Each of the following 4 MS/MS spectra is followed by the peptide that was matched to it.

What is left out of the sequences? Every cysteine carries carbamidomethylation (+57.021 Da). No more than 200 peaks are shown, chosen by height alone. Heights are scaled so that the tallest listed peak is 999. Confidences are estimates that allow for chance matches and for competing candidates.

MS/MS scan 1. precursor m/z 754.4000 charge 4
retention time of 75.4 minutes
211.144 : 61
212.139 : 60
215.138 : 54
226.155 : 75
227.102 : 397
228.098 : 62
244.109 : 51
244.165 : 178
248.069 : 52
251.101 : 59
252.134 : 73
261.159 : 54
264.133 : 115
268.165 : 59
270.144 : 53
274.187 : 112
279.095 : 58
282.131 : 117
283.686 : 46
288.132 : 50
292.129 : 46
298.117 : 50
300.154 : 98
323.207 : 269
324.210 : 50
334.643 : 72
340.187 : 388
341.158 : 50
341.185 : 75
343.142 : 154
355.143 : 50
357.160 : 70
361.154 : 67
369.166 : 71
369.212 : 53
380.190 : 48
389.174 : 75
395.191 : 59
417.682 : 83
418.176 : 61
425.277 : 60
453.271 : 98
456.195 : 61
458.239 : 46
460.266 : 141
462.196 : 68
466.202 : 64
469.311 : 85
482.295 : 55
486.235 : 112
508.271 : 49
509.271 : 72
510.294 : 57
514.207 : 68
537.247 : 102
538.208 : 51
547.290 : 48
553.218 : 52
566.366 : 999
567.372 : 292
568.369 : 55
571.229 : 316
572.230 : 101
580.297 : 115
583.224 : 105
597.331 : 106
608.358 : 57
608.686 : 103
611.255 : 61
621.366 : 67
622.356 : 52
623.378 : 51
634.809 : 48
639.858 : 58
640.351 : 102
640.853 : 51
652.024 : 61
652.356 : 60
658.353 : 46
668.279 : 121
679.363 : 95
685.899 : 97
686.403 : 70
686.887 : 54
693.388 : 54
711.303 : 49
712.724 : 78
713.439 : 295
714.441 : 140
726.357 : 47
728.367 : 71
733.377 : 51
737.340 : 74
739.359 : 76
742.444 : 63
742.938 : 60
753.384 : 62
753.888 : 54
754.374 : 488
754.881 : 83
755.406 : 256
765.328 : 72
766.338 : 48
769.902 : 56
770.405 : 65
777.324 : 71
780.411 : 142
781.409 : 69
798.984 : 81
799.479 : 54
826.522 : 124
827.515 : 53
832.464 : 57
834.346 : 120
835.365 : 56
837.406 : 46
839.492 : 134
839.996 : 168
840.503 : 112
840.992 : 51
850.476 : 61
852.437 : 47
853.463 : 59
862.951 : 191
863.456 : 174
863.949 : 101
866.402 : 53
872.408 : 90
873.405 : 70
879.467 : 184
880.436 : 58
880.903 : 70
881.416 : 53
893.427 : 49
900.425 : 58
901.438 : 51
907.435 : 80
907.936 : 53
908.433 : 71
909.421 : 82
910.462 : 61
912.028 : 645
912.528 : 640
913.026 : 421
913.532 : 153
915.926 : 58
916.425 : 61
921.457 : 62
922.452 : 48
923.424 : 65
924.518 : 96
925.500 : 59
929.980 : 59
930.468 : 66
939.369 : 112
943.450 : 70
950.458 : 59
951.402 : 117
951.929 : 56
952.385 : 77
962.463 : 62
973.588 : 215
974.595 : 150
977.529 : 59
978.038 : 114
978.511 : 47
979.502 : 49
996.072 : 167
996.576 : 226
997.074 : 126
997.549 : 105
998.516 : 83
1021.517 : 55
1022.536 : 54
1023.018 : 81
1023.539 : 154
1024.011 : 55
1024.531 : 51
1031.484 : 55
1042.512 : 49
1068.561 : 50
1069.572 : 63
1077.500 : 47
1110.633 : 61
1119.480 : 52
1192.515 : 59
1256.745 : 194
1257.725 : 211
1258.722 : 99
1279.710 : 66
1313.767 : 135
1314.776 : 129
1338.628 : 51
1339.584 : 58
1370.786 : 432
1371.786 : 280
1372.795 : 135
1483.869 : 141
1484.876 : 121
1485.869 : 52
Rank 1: (ac)-KTHTCPPCPAPELLGGPSVFLFPPKPK
ID confidence: 95%
Modified residues: acetylation on the N-terminus; Formula: C140H216N34O36S2; Precursor mass error: +5.0 ppm
Fragment annotation: y2-H2O at 226.155; y2 at 244.165; y5^2 at 283.686; int PPK at 323.207; int PPK+i at 324.210; int PEL at 340.187; int GPSV at 341.185; int CPP at 355.143; int PAPE at 395.191; int PELL at 453.271; int TCPP at 456.195; y4 at 469.311; int PELLG at 510.294; y5 at 566.366; y5+i at 567.372; y17^3 at 608.358; int PAPELL at 621.366; y13^2 at 685.899; y13^2+i at 686.403; y6 at 713.439; y6+i at 714.441; y14^2 at 742.444; y15^2 at 798.984; y15^2+i at 799.479; y7 at 826.522; y17^2 at 912.028; y17^2+i at 912.528; y17^2+2i at 913.026; y17^2+3i at 913.532; y8 at 973.588; y8+i at 974.595; y19^2 at 996.072; y19^2+i at 996.576; y19^2+2i at 997.074; b10 at 1192.515; y11 at 1256.745; y12 at 1313.767; y12+i at 1314.776; y13 at 1370.786; y13+i at 1371.786; y13+2i at 1372.795; y14 at 1483.869; y14+i at 1484.876; y14+2i at 1485.869

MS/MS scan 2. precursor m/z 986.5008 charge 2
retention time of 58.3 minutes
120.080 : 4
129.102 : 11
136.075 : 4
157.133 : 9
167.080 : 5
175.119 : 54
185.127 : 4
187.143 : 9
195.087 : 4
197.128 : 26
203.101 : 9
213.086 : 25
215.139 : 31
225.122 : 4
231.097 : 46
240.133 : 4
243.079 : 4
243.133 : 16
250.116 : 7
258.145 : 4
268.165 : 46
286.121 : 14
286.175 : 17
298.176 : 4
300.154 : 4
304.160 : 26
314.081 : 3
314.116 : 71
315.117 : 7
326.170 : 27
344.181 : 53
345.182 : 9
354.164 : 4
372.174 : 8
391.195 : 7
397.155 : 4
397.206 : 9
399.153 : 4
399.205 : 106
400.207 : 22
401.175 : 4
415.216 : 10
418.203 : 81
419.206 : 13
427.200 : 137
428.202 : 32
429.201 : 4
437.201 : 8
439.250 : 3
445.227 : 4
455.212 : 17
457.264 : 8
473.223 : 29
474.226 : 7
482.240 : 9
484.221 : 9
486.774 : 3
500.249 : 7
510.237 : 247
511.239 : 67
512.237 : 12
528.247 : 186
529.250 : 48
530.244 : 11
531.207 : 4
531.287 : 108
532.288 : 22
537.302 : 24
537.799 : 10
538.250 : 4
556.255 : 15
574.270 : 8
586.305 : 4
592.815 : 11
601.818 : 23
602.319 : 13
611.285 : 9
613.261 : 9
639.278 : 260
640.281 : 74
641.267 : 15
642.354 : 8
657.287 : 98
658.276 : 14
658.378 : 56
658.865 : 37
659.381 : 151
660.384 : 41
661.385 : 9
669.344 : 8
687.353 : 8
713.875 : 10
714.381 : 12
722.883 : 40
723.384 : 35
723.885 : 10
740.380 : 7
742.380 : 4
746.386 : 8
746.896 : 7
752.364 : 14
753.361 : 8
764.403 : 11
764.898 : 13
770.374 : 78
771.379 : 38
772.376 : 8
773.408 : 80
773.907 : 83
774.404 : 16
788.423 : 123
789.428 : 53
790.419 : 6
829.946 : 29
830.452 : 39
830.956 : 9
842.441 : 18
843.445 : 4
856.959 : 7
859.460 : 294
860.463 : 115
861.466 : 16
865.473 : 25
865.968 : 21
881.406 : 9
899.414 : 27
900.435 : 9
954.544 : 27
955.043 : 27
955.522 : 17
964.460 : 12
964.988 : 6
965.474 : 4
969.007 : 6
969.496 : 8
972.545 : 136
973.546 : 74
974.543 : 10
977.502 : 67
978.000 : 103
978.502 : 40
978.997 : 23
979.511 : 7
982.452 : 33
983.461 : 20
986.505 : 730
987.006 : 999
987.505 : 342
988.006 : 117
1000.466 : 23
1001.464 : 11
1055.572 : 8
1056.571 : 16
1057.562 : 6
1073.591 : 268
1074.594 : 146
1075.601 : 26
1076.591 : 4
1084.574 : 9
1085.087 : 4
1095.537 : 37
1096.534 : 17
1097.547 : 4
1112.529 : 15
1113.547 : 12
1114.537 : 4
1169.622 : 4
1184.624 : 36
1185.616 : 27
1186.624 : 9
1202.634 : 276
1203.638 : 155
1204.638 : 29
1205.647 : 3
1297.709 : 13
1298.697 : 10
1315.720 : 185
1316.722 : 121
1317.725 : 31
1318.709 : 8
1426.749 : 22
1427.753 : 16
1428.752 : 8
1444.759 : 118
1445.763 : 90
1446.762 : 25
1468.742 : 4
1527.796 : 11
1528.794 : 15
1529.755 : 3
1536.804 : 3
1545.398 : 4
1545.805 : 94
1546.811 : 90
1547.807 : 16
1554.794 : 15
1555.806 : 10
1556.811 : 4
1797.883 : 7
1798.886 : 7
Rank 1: (pyro)-QMALTELETLAEKLNER
ID confidence: 99%
Modified residues: cyclisation to pyroglutamate on the N-terminus; Formula: C84H142N22O30S; Precursor mass error: -5.7 ppm
Fragment annotation: int AL-CO at 157.133; y1 at 175.119; int AL at 185.127; int LT-CO at 187.143; int LT-H2O at 197.128; int TE-CO at 203.101; int TE-H2O at 213.086; int LT at 215.139; int EL-H2O at 225.122; int TE at 231.097; int EK-H2O at 240.133; b2 at 243.079; int EL at 243.133; int EK at 258.145; int ALT-H2O at 268.165; a3 at 286.121; int ALT at 286.175; y2 at 304.160; b3 at 314.116; b3+i at 315.117; int LTE-H2O at 326.170; int LTE at 344.181; int LTE+i at 345.182; int ELE-H2O at 354.164; int ELE at 372.174; a4 at 399.205; a4+i at 400.207; y3-NH3 at 401.175; int ALTE at 415.216; y3 at 418.203; y3+i at 419.206; b4 at 427.200; b4+i at 428.202; b4+2i at 429.201; int LTEL at 457.264; int TELE at 473.223; int TELE+i at 474.226; y8^2 at 486.774; a5 at 500.249; b5-H2O at 510.237; b5-H2O+i at 511.239; b5 at 528.247; b5+i at 529.250; y4 at 531.287; y4+i at 532.288; y9^2 at 537.302; y9^2+i at 537.799; y10-H2O^2 at 592.815; y10^2 at 601.818; y10^2+i at 602.319; b6-H2O at 639.278; b6-H2O+i at 640.281; y5-NH3 at 642.354; b6 at 657.287; y5 at 659.381; y5+i at 660.384; y5+2i at 661.385; y12-H2O^2 at 713.875; y12-H2O^2+i at 714.381; y12^2 at 722.883; y12^2+i at 723.384; y12^2+2i at 723.885; a7 at 742.380; b7-H2O at 752.364; b7-H2O+i at 753.361; y13-H2O^2 at 764.403; y13-NH3^2 at 764.898; b7 at 770.374; b7+i at 771.379; b7+2i at 772.376; y13^2 at 773.408; y13^2+i at 773.907; y13^2+2i at 774.404; y6 at 788.423; y6+i at 789.428; y14^2 at 829.946; y14^2+i at 830.452; y14^2+2i at 830.956; y7-NH3 at 842.441; y7-NH3+i at 843.445; y15-NH3^2 at 856.959; y7 at 859.460; y7+i at 860.463; y7+2i at 861.466; y15^2 at 865.473; y15^2+i at 865.968; b8-H2O at 881.406; b8 at 899.414; y8-NH3 at 955.522; y8 at 972.545; y8+i at 973.546; y8+2i at 974.543; parent-H2O^2 at 977.502; parent-H2O^2+i at 978.000; parent-H2O^2+2i at 978.502; parent-H2O^2+3i at 978.997; b9-H2O at 982.452; b9-H2O+i at 983.461; parent^2 at 986.505; parent^2+i at 987.006; parent^2+2i at 987.505; parent^2+3i at 988.006; b9 at 1000.466; b9+i at 1001.464; y9-H2O at 1055.572; y9-NH3 at 1056.571; y9 at 1073.591; y9+i at 1074.594; y9+2i at 1075.601; b10-H2O at 1095.537; b10-H2O+i at 1096.534; b10-H2O+2i at 1097.547; b10 at 1113.547; y10-H2O at 1184.624; y10 at 1202.634; y10+i at 1203.638; y10+2i at 1204.638; y10+3i at 1205.647; y11-H2O at 1297.709; y11 at 1315.720; y11+i at 1316.722; y11+2i at 1317.725; y12-H2O at 1426.749; y12-H2O+i at 1427.753; y12-H2O+2i at 1428.752; y12 at 1444.759; y12+i at 1445.763; y12+2i at 1446.762; y13-H2O at 1527.796; y13-NH3 at 1528.794; b14-H2O at 1536.804; y13 at 1545.805; y13+i at 1546.811; y13+2i at 1547.807; b14 at 1554.794; b14+i at 1555.806; b14+2i at 1556.811; b16 at 1797.883; b16+i at 1798.886

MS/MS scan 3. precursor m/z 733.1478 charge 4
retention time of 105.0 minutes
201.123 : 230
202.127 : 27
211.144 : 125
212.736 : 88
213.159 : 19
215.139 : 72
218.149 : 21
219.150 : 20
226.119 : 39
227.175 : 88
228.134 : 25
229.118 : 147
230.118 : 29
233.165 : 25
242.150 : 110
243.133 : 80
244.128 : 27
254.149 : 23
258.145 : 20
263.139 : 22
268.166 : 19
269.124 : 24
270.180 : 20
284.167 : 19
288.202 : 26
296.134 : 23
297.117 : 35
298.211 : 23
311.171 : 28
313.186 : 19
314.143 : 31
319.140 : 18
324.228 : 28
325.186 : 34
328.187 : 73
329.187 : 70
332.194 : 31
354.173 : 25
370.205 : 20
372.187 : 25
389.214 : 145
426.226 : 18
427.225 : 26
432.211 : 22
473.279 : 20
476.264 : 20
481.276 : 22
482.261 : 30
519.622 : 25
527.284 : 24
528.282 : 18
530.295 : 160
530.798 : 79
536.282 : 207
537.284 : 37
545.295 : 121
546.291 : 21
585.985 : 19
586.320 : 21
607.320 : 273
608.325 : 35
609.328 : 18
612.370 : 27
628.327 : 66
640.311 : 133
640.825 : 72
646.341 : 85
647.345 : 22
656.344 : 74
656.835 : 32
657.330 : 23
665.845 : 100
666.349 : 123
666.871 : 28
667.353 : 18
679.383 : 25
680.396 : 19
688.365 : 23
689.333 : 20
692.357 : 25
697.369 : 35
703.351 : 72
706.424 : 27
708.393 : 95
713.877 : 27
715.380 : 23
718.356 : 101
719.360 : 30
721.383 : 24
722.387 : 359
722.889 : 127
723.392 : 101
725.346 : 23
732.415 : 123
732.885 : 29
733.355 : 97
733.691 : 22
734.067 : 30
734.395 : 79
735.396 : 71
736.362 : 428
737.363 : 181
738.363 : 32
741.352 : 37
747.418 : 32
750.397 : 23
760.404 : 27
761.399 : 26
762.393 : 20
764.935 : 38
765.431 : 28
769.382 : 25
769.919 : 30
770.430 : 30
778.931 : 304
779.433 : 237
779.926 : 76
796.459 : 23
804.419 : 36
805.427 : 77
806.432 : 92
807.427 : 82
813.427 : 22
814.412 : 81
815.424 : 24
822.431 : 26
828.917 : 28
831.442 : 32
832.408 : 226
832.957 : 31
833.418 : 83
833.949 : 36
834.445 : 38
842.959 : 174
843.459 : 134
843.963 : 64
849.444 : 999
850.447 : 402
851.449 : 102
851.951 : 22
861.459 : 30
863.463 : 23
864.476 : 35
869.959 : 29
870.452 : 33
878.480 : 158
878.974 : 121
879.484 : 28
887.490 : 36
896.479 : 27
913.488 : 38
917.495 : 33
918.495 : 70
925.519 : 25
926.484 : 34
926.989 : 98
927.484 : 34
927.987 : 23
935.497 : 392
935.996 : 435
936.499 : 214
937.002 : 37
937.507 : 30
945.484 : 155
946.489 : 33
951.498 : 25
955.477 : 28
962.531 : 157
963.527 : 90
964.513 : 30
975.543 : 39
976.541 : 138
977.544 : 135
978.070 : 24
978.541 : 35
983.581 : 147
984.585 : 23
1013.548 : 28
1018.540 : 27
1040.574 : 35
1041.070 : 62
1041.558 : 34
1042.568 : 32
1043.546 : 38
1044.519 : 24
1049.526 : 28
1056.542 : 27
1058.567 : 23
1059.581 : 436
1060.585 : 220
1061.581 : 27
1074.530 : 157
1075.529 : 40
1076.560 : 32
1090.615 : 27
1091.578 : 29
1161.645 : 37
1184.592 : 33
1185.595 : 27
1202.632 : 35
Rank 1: KDTSITGELEKQLLQANPILEAFGNAK via the M+1 peak
ID confidence: 90%
Modified residues: none; Formula: C129H214N34O43
Fragment annotation: y2-NH3 at 201.123; y2-NH3+i at 202.127; int PI at 211.144; int IT at 215.139; y2 at 218.149; b2-H2O at 226.119; int LL at 227.175; int QL at 242.150; int EL at 243.133; b2 at 244.128; int EK at 258.145; int LQA at 313.186; int FGN at 319.140; int PIL at 324.228; int NPI at 325.186; y3 at 332.194; y4-NH3 at 372.187; y4 at 389.214; b4 at 432.211; b14^3 at 519.622; b5-H2O at 527.284; y10^2 at 530.295; y10^2+i at 530.798; y5 at 536.282; y5+i at 537.284; b5 at 545.295; b16^3 at 585.985; b16^3+i at 586.320; y6 at 607.320; y6+i at 608.325; y6+2i at 609.328; b6-H2O at 628.327; b6 at 646.341; b6+i at 647.345; b12-H2O^2 at 656.835; b12^2 at 665.845; b12^2+i at 666.349; b13-NH3^2 at 713.877; y7-H2O at 718.356; y7-H2O+i at 719.360; b13^2 at 722.387; b13^2+i at 722.889; b13^2+2i at 723.392; y7 at 736.362; y7+i at 737.363; y7+2i at 738.363; b14-H2O^2 at 769.919; b14^2 at 778.931; b14^2+i at 779.433; y8-H2O at 831.442; b8 at 832.408; b8+i at 833.418; b15-H2O^2 at 833.949; b15-H2O^2+i at 834.445; b15^2 at 842.959; b15^2+i at 843.459; b15^2+2i at 843.963; y8 at 849.444; y8+i at 850.447; y8+2i at 851.449; b16-NH3^2 at 869.959; b16^2 at 878.480; b16^2+i at 878.974; a9 at 917.495; a9+i at 918.495; b17-H2O^2 at 926.484; b17-NH3^2 at 926.989; b17-NH3^2+i at 927.484; b17-NH3^2+2i at 927.987; b17^2 at 935.497; b17^2+i at 935.996; b17^2+2i at 936.499; b17^2+3i at 937.002; b9 at 945.484; b9+i at 946.489; y9 at 962.531; y9+i at 963.527; b19^2 at 1040.574; b19^2+i at 1041.070; y10 at 1059.581; y10+i at 1060.585; y10+2i at 1061.581; b10 at 1074.530; b10+i at 1075.529; b21^2 at 1161.645; b11 at 1202.632

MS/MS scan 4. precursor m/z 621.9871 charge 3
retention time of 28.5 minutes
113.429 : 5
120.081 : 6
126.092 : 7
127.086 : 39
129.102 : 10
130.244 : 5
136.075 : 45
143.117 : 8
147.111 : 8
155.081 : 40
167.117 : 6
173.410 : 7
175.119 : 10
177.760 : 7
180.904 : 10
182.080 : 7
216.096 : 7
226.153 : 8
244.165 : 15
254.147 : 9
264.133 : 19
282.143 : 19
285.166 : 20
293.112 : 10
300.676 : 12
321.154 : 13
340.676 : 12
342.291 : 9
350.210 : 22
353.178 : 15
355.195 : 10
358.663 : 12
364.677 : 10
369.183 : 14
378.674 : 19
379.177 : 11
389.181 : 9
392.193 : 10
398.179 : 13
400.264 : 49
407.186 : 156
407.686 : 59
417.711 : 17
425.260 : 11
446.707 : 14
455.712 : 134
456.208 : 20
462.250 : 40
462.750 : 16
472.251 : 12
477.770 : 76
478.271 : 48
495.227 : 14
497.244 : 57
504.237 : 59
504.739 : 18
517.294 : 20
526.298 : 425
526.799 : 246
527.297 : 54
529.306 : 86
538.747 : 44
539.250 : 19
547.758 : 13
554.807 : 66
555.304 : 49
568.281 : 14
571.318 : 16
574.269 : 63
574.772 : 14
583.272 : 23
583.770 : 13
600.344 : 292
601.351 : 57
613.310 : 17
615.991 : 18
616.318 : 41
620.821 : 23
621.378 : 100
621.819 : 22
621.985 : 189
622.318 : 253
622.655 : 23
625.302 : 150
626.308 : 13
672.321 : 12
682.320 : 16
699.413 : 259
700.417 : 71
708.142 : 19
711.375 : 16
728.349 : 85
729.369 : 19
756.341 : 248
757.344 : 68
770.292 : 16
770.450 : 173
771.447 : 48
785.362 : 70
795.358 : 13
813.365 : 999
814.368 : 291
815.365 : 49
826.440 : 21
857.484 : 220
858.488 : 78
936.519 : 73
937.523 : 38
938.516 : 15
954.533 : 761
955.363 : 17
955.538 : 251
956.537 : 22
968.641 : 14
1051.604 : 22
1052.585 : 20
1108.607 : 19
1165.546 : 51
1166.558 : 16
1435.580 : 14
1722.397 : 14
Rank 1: GARPDAGMGPPSAVAERPK
ID confidence: 99%
Modified residues: none; Formula: C78H130N26O25S; Precursor mass error: -1.4 ppm
Fragment annotation: int GP-CO at 127.086; y1-H2O at 129.102; y1 at 147.111; int GP at 155.081; y2-H2O at 226.153; y2 at 244.165; int PPS-H2O at 264.133; int PPS at 282.143; b3 at 285.166; y5^2 at 300.676; y6^2 at 350.210; int PPSA at 353.178; int PSAV at 355.195; b8^2 at 378.674; b8^2+i at 379.177; b9-H2O^2 at 398.179; y3 at 400.264; b9^2 at 407.186; b9^2+i at 407.686; b10-H2O^2 at 446.707; b10^2 at 455.712; y9^2 at 477.770; y9^2+i at 478.271; b5 at 497.244; b11^2 at 504.237; b11^2+i at 504.739; y10-H2O^2 at 517.294; y10^2 at 526.298; y10^2+i at 526.799; y10^2+2i at 527.297; y4 at 529.306; b12-H2O^2 at 538.747; b12-H2O^2+i at 539.250; b12^2 at 547.758; y11^2 at 554.807; y11^2+i at 555.304; b6 at 568.281; b13-H2O^2 at 574.269; b13-H2O^2+i at 574.772; b13^2 at 583.272; b13^2+i at 583.770; y5 at 600.344; y5+i at 601.351; parent^3 at 621.985; parent^3+i at 622.318; parent^3+2i at 622.655; b7 at 625.302; b7+i at 626.308; y6 at 699.413; y6+i at 700.417; a8 at 728.349; b8 at 756.341; b8+i at 757.344; y7 at 770.450; y7+i at 771.447; b9-H2O at 795.358; b9 at 813.365; b9+i at 814.368; b9+2i at 815.365; y8 at 857.484; y8+i at 858.488; y9-H2O at 936.519; y9-H2O+i at 937.523; y9 at 954.533; y9+i at 955.538; y9+2i at 956.537; y11 at 1108.607; b13 at 1165.546; b13+i at 1166.558

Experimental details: The material is from Homo sapiens. Fragmentation was carried out by HCD.